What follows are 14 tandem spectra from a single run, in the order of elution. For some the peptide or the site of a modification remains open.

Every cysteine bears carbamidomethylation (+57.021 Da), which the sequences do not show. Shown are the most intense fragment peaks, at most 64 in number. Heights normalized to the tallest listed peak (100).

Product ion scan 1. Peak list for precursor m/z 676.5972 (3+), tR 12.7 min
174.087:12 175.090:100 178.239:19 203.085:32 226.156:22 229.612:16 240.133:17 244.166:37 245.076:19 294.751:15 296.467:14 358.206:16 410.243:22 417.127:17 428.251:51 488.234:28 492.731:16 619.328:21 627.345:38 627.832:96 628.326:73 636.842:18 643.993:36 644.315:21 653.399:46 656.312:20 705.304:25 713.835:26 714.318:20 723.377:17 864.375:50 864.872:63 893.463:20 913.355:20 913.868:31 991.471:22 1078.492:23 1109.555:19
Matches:
- AMGDEDSDESGGGS(ph)PKPSPK, probability 85%
Protein: Disks large-associated protein 4 (Dlgap4, B1AZP2)
Taxon: Mus musculus
Order not shown by the fragments: A1-M2, G3-D6, S7-E9, G11-S14, P15-K16, P17-S18, P19-K20
What each peak is: 244.166 y2, 428.251 y4, 653.399 y6, 991.471 y10, 1078.492 y11, 705.304 y14^2, 913.355 y18^2, 203.085 b2, 226.156 y2-H2O, 410.243 y4-H2O, 1109.555 y12-H3PO4, 656.312 y14-H3PO4^2, 864.375 y18-H3PO4^2, 175.090 a2, 245.076 internal DE, 417.127 internal GDED, 864.872 y18-H3PO4^2+i

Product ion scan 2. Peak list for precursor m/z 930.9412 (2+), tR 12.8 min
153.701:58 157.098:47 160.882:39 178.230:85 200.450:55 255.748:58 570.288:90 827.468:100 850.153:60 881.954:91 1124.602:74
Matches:
- S(ph)PGEAKSPAEPKSPAEAK, probability 30%
- SPGEAKS(ph)PAEPKSPAEAK, probability 25%
What each peak is under the best match: 827.468 y8, 1124.602 y11, 881.954 precursor-H3PO4^2, 570.288 internal PGEAKS

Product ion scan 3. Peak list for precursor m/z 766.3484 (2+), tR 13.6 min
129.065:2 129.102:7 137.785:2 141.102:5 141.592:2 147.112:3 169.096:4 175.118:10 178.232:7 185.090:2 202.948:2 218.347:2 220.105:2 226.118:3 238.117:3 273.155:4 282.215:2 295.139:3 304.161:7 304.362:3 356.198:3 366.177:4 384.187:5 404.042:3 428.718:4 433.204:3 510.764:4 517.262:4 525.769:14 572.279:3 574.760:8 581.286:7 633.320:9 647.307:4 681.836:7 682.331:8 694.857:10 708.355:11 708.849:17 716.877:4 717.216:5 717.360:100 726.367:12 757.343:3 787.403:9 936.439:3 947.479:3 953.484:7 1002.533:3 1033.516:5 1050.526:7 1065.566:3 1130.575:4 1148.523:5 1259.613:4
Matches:
- APSQPPS(ph)PTREER, probability 99%
Protein: Gem-associated protein 5 (Gemin5, E9PUU4)
Taxon: Mus musculus
Order not shown by the fragments: A1-P2, S3-Q4, P5-S7, P8-R10
What each peak is: 175.118 y1, 304.161 y2, 433.204 y3, 787.403 y6, 1148.523 y9, 574.760 y9^2, 169.096 b2, 384.187 b4, 572.279 y4-NH3, 428.718 y7-H3PO4^2, 953.484 y8-H3PO4, 1050.526 y9-H3PO4, 525.769 y9-H3PO4^2, 633.320 y11-H3PO4^2, 681.836 y12-H3PO4^2, 238.117 b3-H2O, 366.177 b4-H2O, 647.307 b7-H3PO4, 1130.575 b11-H3PO4, 1259.613 b12-H3PO4, 141.102 a2, 717.360 precursor-H3PO4^2, 757.343 precursor-H2O^2, 185.090 internal PS, 226.118 internal QP, 682.331 y12-H3PO4^2+i

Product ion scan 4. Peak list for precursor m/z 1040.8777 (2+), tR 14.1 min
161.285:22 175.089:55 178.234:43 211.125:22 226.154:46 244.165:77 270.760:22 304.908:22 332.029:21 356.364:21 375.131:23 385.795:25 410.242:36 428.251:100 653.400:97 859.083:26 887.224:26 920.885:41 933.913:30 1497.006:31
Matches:
- AMGDEDSGDS(ph)DTS(ph)PKPSPK, probability 30%
- AMGDEDS(ph)GDSDTS(ph)PKPSPK, probability 10%
- AMGDEDSGDSDT(ph)S(ph)PKPSPK, probability 10%
What each peak is under the best match: 244.165 y2, 428.251 y4, 653.400 y6, 375.131 b4, 226.154 y2-H2O, 410.242 y4-H2O, 175.089 a2

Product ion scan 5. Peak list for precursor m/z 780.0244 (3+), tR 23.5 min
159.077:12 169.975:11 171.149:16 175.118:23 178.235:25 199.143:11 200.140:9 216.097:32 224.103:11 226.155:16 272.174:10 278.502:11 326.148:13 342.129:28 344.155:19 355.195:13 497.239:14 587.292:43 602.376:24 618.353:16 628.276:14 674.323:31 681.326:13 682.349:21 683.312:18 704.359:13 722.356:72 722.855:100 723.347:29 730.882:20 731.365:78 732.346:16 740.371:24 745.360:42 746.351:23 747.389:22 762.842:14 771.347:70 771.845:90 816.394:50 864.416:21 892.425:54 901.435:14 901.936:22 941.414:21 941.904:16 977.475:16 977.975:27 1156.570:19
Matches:
- SGAAGLGGGGSRSS(ph)PGSVAASPSGGGGR, probability 65%
- SGAAGLGGGGSRS(ph)SPGSVAASPSGGGGR, probability 10%
- SGAAGLGGGGS(ph)RSSPGSVAASPSGGGGR, probability 10%
Protein: Oxysterol-binding protein-related protein 10 (Osbpl10, S4R1M9)
Taxon: Mus musculus
What each peak is under the best match: 175.118 y1, 587.292 y7, 674.323 y8, 745.360 y9, 816.394 y10, 1156.570 y14, 941.414 y22^2, 216.097 b3, 344.155 b5, 892.425 y22-H3PO4^2, 977.475 y24-H3PO4^2, 326.148 b5-H2O, 977.975 y24-H3PO4^2+i

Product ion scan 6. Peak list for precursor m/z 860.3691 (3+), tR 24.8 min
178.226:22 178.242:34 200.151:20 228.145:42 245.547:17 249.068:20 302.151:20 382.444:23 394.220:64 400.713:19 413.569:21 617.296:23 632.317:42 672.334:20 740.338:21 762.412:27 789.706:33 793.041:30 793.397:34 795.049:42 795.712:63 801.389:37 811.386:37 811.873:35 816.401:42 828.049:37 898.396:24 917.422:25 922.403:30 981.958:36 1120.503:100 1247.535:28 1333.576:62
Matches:
- RAPS(ph)PTAHLHSGS(ph)PTSSMGSGSPGR, probability 75%
- RAPS(ph)PTAHLHS(ph)GSPTSSMGSGSPGR, probability 10%
Protein: RIMS binding protein 2 (Rimbp2, A0A5F8MPV6)
Taxon: Mus musculus
What each peak is under the best match: 617.296 y7, 922.403 y10, 1120.503 y12, 228.145 b2, 898.396 b8, 1333.576 y15-H3PO4, 394.220 b4-H3PO4, 400.713 b8-H3PO4^2, 200.151 a2

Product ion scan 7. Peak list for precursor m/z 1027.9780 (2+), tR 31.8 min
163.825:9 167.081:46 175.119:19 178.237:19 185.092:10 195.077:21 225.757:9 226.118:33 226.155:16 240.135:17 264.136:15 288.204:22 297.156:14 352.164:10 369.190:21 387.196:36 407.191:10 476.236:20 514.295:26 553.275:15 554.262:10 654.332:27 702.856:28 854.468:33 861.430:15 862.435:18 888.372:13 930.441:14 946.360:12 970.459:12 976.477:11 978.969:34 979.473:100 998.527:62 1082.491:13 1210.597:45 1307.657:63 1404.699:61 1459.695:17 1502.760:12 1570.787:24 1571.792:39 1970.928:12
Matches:
- GNKSPS(ph)PPPDGSPAATPEIR, probability 85%
- GNKS(ph)PSPPPDGSPAATPEIR, probability 5%
Protein: Myc box-dependent-interacting protein 1 (Bin1, O08539)
Taxon: Mus musculus
Order not shown by the fragments: G1-S4, P5-S6, P9-D10, G11-S12, P13-T16, P17-E18
What each peak is under the best match: 175.119 y1, 288.204 y2, 514.295 y4, 854.468 y8, 998.527 y10, 1210.597 y12, 1307.657 y13, 654.332 y13^2, 1404.699 y14, 702.856 y14^2, 387.196 b4, 1570.787 y16-H3PO4, 369.190 b4-H2O, 553.275 b6-H3PO4, 167.081 internal SP-H2O, 185.092 internal SP, 240.135 internal PAA, 407.191 internal PPPD, 1571.792 y16-H3PO4+i

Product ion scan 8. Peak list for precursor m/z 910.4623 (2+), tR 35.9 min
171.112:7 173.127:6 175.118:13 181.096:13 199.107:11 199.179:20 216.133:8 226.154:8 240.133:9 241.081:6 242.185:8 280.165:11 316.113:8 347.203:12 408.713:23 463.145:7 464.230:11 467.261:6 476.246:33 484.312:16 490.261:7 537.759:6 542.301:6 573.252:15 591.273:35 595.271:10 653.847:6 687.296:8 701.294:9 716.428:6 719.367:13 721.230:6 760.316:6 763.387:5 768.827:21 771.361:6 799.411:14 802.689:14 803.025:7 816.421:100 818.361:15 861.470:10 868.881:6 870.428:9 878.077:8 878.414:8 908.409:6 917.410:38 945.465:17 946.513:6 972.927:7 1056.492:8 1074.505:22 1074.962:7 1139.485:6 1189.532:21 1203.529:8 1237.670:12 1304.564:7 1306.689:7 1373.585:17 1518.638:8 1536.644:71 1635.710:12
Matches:
- ISSKS(ph)PGHMVILNQTK, probability 90%
Protein: SAFB-like transcription modulator (Sltm, Q8CH25)
Taxon: Mus musculus
Order not shown by the fragments: I1-S5, P6-G7, H8-V10, N13-K16
What each peak is: 490.261 y4, 716.428 y6, 542.301 y9^2, 1237.670 y11, 1306.689 y12-H3PO4, 653.847 y12-H3PO4^2, 173.127 a2, 861.470 precursor-H3PO4^2

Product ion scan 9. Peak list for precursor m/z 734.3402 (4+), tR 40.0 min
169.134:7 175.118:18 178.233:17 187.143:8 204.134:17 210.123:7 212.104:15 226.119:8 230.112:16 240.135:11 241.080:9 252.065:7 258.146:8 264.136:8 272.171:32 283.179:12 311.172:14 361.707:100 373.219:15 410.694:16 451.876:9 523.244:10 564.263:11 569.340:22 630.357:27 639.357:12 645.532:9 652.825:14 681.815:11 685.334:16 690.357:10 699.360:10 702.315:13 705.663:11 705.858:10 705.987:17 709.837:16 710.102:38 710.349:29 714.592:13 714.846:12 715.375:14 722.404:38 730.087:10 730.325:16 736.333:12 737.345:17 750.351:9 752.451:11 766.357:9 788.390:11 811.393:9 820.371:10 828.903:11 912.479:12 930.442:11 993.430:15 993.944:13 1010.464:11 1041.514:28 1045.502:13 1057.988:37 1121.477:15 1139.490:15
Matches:
- RAPT(ph)RGTPPWSDGLTTDDSERPQEGK, probability 45%
- RAPTRGT(ph)PPWSDGLTTDDSERPQEGK, probability 40%
Protein: Rab-like protein 6 (Rabl6, Q5U3K5)
Taxon: Mus musculus
What each peak is under the best match: 204.134 y2, 1045.502 y9, 523.244 y9^2, 681.815 y12^2, 1057.988 y19^2, 705.663 y19^3, 820.371 b7, 410.694 b7^2, 730.325 b13^2, 702.315 b6-NH3, 722.404 b7-H3PO4, 361.707 b7-H3PO4^2, 652.825 b12-H3PO4^2, 788.390 b15-H3PO4^2, 993.944 b18-H2O^2, 709.837 precursor-H3PO4^4, 730.087 precursor-NH3^4

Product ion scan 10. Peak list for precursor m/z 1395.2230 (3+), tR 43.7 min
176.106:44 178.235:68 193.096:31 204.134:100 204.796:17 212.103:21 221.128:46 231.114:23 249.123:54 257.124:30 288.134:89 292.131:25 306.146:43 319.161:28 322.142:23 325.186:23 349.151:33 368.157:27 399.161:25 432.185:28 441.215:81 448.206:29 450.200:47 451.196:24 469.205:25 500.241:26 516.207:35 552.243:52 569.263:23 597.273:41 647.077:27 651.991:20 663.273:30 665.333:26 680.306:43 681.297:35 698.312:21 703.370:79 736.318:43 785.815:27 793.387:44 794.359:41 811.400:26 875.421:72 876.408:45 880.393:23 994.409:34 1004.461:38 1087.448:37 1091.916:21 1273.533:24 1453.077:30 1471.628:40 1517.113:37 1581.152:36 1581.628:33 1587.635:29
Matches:
- FTGYQTIQQQS(ph)SSETEGEGGNTADASS(ph)EEEGDRVEDGK, probability 10%
- FTGYQTIQQQSSS(ph)ETEGEGGNTADASS(ph)EEEGDRVEDGK, probability 10%
- FTGYQTIQQQSS(ph)SETEGEGGNTADASS(ph)EEEGDRVEDGK, probability 5%
- FTGYQTIQQQS(ph)SSETEGEGGNTADAS(ph)SEEEGDRVEDGK, probability 5%
What each peak is under the best match: 204.134 y2, 319.161 y3, 448.206 y4, 703.370 y6, 875.421 y8, 1004.461 y9, 1587.635 y14, 249.123 b2, 306.146 b3, 469.205 b4, 597.273 b5, 698.312 b6, 811.400 b7, 231.114 b2-H2O, 288.134 b3-H2O, 451.196 b4-H2O, 680.306 b6-H2O, 681.297 b6-NH3, 793.387 b7-H2O, 794.359 b7-NH3, 221.128 a2, 441.215 a4, 257.124 internal QQ, 292.131 internal YQ, 322.142 internal TGY, 349.151 internal GYQ, 450.200 internal TGYQ

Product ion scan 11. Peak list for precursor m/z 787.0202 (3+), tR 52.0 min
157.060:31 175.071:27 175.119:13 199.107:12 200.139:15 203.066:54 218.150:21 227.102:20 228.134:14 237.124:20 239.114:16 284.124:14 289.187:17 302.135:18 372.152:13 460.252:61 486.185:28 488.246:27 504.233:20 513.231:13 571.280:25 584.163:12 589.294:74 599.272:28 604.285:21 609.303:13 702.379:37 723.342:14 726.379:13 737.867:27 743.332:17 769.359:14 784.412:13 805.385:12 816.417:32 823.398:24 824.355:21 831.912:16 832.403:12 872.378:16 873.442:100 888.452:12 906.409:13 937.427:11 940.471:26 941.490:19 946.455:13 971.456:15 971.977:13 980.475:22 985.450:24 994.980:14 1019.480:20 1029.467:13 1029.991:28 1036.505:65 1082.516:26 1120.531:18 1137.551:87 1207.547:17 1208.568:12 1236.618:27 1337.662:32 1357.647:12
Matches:
- SDVS(ph)DISTHTVTYGNIEGNAAK, probability 99%
Protein: Glutamate receptor ionotropic, NMDA 2B (Grin2b, Q01097)
Taxon: Mus musculus
Order not shown by the fragments: S1-D2, S4-D5, S7-T8, G18-N19, A21-K22
What each peak is: 218.150 y2, 289.187 y3, 460.252 y5, 589.294 y6, 702.379 y7, 816.417 y8, 873.442 y9, 1036.505 y10, 1137.551 y11, 1236.618 y12, 1337.662 y13, 737.867 y14^2, 831.912 y16^2, 888.452 y17^2, 1029.467 y19^2, 203.066 b2, 302.135 b3, 584.163 b5, 200.139 y2-H2O, 571.280 y6-H2O, 1019.480 y10-NH3, 1120.531 y11-NH3, 823.398 y16-NH3^2, 980.475 y19-H3PO4^2, 284.124 b3-H2O, 486.185 b5-H3PO4, 599.272 b6-H3PO4, 513.231 b10-H3PO4^2, 175.071 a2, 228.134 internal NI, 239.114 internal TH, 372.152 internal EGNA

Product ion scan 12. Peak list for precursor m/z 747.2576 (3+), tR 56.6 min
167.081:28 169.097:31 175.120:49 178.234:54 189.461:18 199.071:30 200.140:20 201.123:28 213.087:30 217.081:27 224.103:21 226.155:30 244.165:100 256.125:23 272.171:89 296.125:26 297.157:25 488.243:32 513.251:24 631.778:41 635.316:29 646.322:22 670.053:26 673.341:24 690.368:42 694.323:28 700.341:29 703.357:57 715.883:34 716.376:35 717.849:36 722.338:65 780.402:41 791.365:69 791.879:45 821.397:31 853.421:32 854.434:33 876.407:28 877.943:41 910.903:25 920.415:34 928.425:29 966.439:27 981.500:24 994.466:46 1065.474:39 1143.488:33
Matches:
- ESYS(ph)DSMHS(ph)YEEFSEPR, probability 30%
- ESYSDS(ph)MHS(ph)YEEFSEPR, probability 15%
- ESYS(ph)DS(ph)MHSYEEFSEPR, probability 15%
- ESY(ph)SDSMHS(ph)YEEFSEPR, probability 5%
What each peak is under the best match: 175.120 y1, 272.171 y2, 488.243 y4, 635.316 y5, 217.081 b2, 631.778 y10-H3PO4^2, 199.071 b2-H2O

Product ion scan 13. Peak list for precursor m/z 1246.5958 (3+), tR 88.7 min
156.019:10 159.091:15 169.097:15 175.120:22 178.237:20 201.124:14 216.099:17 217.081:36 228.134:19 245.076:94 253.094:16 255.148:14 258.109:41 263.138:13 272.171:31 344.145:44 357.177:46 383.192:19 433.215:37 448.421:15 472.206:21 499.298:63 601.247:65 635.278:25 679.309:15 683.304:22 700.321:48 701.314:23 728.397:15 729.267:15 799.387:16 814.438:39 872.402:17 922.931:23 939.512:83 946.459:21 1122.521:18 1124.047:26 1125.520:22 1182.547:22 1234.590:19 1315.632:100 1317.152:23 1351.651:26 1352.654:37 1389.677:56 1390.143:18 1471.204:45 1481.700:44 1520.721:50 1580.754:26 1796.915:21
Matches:
- DEVQEVVYFPAVDHDAESKVECTYISIDQVPR, probability 90%
Protein: Secernin-1 (Scrn1, Q9CZC8)
Taxon: Mus musculus
Order not shown by the fragments: D1-E2, Y8-D13, H14-D15, A16-E21, C22-I25, S26-D28, Q29-V30
What each peak is: 175.120 y1, 272.171 y2, 499.298 y4, 814.438 y7, 1351.651 y11, 1124.047 y19^2, 245.076 b2, 344.145 b3, 472.206 b4, 601.247 b5, 700.321 b6, 799.387 b7, 872.402 b15^2, 255.148 y2-NH3, 217.081 a2, 357.177 internal EVQ, 383.192 internal PAVD, 635.278 internal PAVDHD, 1352.654 y11+i

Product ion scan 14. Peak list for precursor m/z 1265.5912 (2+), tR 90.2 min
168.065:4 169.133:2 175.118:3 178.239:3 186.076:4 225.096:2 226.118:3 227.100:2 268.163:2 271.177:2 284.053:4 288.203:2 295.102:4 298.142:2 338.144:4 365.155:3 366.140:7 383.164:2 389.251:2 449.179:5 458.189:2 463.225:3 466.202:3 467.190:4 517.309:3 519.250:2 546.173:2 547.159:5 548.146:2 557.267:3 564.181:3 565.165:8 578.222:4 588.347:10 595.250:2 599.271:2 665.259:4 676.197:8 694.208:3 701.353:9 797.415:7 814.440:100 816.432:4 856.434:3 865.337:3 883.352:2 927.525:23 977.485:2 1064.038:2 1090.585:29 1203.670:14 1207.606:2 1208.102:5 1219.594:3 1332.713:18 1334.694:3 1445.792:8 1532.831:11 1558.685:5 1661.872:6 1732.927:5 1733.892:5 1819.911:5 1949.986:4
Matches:
- QNS(ph)ATESAESIEIYIPEAQTRL, probability 85%
- QNSAT(ph)ESAESIEIYIPEAQTRL, probability 15%
Protein: Disks large-associated protein 1 (Dlgap1, Q9D415)
Taxon: Mus musculus
Order not shown by the fragments: Q1-A8, P16-E17, R21-L22
What each peak is under the best match: 288.203 y2, 389.251 y3, 517.309 y4, 588.347 y5, 814.440 y7, 927.525 y8, 1090.585 y9, 1203.670 y10, 1332.713 y11, 1445.792 y12, 1532.831 y13, 1661.872 y14, 271.177 y2-NH3, 797.415 y7-NH3, 225.096 b2-H2O, 383.164 b4-H3PO4, 564.181 b5-H2O, 565.165 b5-NH3, 694.208 b6-NH3, 227.100 internal PE, 298.142 internal PEA

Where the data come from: This sample is of Mus musculus origin. Enzyme used for proteolysis: trypsin. Acquisition details: instrument Orbitrap Fusion Lumos, fragmentation HCD.